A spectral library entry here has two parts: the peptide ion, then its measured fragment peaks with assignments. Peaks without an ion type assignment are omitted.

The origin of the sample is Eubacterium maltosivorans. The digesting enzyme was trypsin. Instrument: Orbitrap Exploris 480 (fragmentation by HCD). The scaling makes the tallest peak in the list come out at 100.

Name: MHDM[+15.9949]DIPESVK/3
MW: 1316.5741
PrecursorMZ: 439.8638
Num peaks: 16
102.05 3 imm. E
104.05 10 imm. M
129.10 100 y1-H2O
147.11 5 y1
266.09 3 b4²⁺
269.11 10 b2
280.16 13 y5²⁺
314.13 9 int. PES
323.60 5 b5²⁺
333.21 7 y3
384.13 5 b3
462.26 6 y4
531.17 8 b4
559.31 39 y5
582.20 5 b5-CH4SO
646.19 32 b5
Confidence: very strong, 99%